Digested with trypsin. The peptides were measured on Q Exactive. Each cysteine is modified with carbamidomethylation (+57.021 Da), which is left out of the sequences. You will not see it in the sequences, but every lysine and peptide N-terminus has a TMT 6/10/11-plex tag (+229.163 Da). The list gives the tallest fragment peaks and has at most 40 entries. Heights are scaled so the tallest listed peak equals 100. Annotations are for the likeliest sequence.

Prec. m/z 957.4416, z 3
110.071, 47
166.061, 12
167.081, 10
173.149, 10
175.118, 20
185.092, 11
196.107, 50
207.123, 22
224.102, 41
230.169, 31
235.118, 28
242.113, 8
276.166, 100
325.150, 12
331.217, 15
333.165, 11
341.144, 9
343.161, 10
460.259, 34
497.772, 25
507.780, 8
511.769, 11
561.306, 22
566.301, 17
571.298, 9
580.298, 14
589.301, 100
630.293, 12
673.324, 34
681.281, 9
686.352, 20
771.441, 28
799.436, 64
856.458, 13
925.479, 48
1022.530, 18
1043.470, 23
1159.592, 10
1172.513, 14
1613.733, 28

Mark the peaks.
110.071	imm. H
167.081	internal PS-18
175.118	y1
185.092	internal PS
207.123	internal PH-28
224.102	internal PSG-18
230.169	cleaved tag
235.118	internal PH
242.113	internal PSG
276.166	y2
331.217	b1
341.144	internal PQD
343.161	internal PSGT
460.259	b2
561.306	a3
580.298	b9-98^2+
589.301	b3
673.324	y6
686.352	b4
771.441	a5
799.436	b5
856.458	b6
925.479	b7-98
1022.530	b8-98
1043.470	y10
1159.592	b9-98
1172.513	y11
1613.733	y16

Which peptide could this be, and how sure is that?
1. TEEPLGS(ph)PHPSGTVESPGEGPQDTR (0.99)

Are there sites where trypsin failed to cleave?
No site was missed.

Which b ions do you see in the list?
b1, b2, b3, b4, b5 and b6.

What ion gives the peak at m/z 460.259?
m/z 460.259 is labelled b2, which refers to the first 2 residues (TE), charge 1+.

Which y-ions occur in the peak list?
y1, y2, y6, y10, y11 and y16.